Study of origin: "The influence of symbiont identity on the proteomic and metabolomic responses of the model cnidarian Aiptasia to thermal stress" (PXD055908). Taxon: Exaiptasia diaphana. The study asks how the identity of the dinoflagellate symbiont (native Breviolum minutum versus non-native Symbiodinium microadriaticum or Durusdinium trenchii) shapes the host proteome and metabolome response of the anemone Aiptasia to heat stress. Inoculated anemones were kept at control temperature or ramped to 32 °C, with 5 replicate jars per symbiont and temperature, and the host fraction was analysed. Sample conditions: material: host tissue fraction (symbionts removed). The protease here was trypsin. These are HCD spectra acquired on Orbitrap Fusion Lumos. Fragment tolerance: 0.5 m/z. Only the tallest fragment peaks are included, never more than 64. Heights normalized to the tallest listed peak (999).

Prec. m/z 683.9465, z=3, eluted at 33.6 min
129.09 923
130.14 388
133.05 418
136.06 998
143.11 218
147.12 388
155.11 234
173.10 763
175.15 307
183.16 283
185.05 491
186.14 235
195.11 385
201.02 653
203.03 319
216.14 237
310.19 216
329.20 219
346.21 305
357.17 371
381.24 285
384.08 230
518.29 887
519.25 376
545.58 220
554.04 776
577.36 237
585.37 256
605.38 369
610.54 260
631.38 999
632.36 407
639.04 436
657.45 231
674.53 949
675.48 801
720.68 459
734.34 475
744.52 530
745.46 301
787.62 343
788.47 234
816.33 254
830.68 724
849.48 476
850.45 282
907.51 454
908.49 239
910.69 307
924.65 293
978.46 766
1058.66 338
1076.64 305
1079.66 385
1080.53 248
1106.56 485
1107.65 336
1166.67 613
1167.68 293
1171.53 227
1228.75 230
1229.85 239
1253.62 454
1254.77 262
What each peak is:
- y1+, 175.15
- y3+, 346.21
- y5+, 605.38
- y6+, 734.34
- y7+, 849.48
- y8+, 978.46
- y9+, 1106.56
- y9++, 554.04
- y10++, 610.54
- y11++, 639.04
- y12++, 720.68
- y14++, 830.68
- y15++, 910.69
- y3-NH3+, 329.20
- a2+, 203.03
- imm. Y, 136.06
- y7+ 13C, 850.45
- y9+ 13C, 1107.65
Candidates: {"DDC[+57.0215]GYYGIKEDEC[+57.0215]VNGR": 0.99}
Chemical formula: C83H124N24O33S2 | Theoretical neutral mass: 2048.8204 Da | Bond coverage: 12 of 16 | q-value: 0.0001 | Protein: P-type domain-containing protein (A0A913Y570) | Location: 45-61 | Protein's organism: Exaiptasia diaphana | Neutral mass: 2048.818 Da